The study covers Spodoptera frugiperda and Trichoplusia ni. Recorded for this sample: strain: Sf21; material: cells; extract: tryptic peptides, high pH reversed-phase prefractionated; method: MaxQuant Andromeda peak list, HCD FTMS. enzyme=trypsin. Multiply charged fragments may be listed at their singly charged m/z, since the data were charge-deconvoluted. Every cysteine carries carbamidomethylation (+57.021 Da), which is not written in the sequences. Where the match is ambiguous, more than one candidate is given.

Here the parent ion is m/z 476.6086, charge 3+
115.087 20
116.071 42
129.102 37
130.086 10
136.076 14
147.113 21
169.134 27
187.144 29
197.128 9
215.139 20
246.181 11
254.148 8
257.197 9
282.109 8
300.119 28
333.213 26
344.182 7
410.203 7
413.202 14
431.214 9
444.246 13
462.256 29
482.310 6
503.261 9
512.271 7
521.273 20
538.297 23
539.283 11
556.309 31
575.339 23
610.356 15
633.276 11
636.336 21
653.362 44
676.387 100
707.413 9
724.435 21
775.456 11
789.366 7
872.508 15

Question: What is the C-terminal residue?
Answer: Residue: lysine (K).

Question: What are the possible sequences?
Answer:
* KKPSDPVTIESVK (high)

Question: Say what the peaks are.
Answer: 676.387 y6+, 653.362 b6+, 129.102 b2++, 556.309 b5+, 187.144 int. TI-CO, 462.256 y4+, 300.119 int. PSD, 169.134 int. PV-CO, 333.213 y3+, 575.339 y5+, 538.297 b5-H2O+, 636.336 b6-NH3+, 147.113 y1+, 215.139 int. TI, 872.508 y8+, 413.202 int. DPVT, 444.246 y4-H2O+, 775.456 y7+, 539.283 b5-NH3+, 246.181 y2+, 130.086 y1-NH3+, 431.214 int. TIES, 257.197 b2+, 197.128 int. PV, 282.109 int. PSD-H2O, 344.182 int. TIE

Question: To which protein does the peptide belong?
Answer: Peroxisomal multifunctional enzyme type 2 (LOC118265656, A0A9R0CZG3, Spodoptera frugiperda), residues 257 to 269 (shared; other genes: 1).

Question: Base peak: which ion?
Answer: m/z 676.387 corresponds to y6+, i.e. the last 6 residues (TIESVK), charge 1+.